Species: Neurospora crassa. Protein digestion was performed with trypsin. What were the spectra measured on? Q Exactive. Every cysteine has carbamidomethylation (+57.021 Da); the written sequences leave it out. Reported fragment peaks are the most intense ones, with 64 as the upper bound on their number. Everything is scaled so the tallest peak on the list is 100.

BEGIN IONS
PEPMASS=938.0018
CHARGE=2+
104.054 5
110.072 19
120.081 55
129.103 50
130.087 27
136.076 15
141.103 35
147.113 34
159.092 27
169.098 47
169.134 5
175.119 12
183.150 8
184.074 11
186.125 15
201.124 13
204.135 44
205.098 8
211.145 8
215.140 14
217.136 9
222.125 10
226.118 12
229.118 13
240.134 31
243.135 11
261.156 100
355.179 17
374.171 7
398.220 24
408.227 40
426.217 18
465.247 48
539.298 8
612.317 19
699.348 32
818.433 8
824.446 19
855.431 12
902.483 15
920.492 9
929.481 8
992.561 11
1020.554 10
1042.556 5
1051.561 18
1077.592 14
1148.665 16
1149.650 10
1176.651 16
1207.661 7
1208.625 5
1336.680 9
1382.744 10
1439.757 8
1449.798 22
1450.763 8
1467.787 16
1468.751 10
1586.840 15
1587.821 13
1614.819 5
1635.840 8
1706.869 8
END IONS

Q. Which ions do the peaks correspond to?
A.
- y1, 147.113
- y2, 204.135
- y3, 261.156
- y4, 408.227
- y5, 465.247
- y6, 612.317
- y7, 699.348
- y9, 855.431
- y11, 1051.561
- y12, 1207.661
- y13, 1336.680
- y14, 1449.798
- y15, 1635.840
- y15++, 818.433
- y16, 1706.869
- y17++, 902.483
- b2, 169.098
- b3, 240.134
- b4, 426.217
- b5, 539.298
- b7, 824.446
- b9, 1020.554
- b10, 1077.592
- b11, 1176.651
- b14, 1467.787
- b15, 1614.819
- y1-H2O, 129.103
- y1-NH3, 130.087
- y2-H2O, 186.125
- b3-H2O, 222.125
- b14-NH3, 1450.763
- a2, 141.103
- a4, 398.220
- a11, 1148.665
- parent-NH3++, 929.481
- internal FG, 205.098
- internal IE-CO, 215.140
- internal IE, 243.135
- internal PAW, 355.179
- imm(F), 120.081
- imm(W), 159.092

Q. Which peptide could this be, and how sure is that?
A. APAWIERPVGVSFGFGGK
Confidence: 0.99

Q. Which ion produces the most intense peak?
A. m/z 261.156 = y3; the last 3 residues (GGK), charge 1+.

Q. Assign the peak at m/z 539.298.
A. The ion b5 accounts for m/z 539.298: the first 5 residues (APAWI), charge 1+.

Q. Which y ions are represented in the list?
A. y1, y2, y3, y4, y5, y6, y7, y9, y11, y12, y13, y14, y15, y16 and y17.

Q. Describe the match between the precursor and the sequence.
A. m/z calculated: 937.9992. Resulting error: +2.7 ppm.